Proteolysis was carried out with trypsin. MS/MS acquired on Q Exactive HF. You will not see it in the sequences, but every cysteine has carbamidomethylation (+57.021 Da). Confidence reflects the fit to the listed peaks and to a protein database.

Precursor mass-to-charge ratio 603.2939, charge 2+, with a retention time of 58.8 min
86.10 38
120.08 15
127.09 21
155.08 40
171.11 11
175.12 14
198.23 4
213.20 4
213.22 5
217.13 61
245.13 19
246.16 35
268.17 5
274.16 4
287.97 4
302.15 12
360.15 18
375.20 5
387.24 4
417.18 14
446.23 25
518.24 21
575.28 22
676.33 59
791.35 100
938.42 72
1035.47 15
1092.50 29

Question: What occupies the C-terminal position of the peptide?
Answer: R = arginine.

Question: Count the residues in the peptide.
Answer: Its length is 11 residues.

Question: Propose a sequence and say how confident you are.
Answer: IGPFDTEAEAR 99%

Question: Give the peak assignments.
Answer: 86.10 is L/I immonium | 120.08 is F immonium | 127.09 is int(GP-CO) | 155.08 is int(GP) | 171.11 is b2 | 175.12 is y1 | 217.13 is int(PF-CO) | 245.13 is int(PF) | 246.16 is y2 | 268.17 is b3 | 302.15 is int(GPF) | 360.15 is int(PFD) | 375.20 is y3 | 417.18 is int(GPFD) | 446.23 is y4 | 518.24 is y9 2+ | 575.28 is y5 | 676.33 is y6 | 791.35 is y7 | 938.42 is y8 | 1035.47 is y9 | 1092.50 is y10